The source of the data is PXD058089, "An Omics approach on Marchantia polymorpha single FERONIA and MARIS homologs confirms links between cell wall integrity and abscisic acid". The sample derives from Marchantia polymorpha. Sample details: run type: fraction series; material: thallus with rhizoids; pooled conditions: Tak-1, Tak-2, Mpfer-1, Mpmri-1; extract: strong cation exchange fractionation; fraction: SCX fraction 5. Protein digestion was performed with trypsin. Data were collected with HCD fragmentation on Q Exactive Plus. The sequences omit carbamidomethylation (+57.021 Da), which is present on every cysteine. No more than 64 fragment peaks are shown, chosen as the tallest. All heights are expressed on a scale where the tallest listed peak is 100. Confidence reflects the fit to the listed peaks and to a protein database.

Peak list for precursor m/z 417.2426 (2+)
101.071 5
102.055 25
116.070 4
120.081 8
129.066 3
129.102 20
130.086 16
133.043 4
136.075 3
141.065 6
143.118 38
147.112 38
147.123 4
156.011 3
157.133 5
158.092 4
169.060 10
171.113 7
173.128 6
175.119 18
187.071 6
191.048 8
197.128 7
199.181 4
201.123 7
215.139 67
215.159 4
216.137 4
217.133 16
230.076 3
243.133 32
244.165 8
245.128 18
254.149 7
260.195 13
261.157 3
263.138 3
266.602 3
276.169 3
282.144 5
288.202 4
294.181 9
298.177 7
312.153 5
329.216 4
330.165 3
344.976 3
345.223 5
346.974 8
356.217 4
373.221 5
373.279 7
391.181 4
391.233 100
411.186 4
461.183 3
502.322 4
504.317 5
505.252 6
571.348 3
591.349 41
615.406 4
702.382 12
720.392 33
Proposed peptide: LESLPFK
ID confidence: 99%
Runners-up: -
Modified residues: none | Molecular formula: C40H64N8O11 | Calculated monoisotopic mass: 832.4695 Da | Error: +1.4 ppm | Cleavages seen: 6 of 6 | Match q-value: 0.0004 | Protein match: NADH dehydrogenase [ubiquinone] iron-sulfur protein 1, mitochondrial (AXG93_2423s1290, A0A176VNQ2) | Protein positions: 758-764 | Taxon: Marchantia polymorpha | Residues the ladder does not order: none
Fragment assignments: {"imm. E": 102.06, "imm. F": 120.08, "y1-H2O+": 129.10, "y1-NH3+": 130.09, "y1+": 147.11, "internal SL-CO": 173.13, "internal SL": 201.12, "a2+": 215.14, "internal PF-CO": 217.13, "b2+": 243.13, "internal PF": 245.13, "y2-H2O+": 276.17, "y2+": 294.18, "internal SLP": 298.18, "b3-H2O+": 312.15, "b3+": 330.17, "y3-H2O+": 373.22, "y3+": 391.23, "y4+": 504.32, "y5+": 591.35, "y6-H2O+": 702.38, "y6+": 720.39}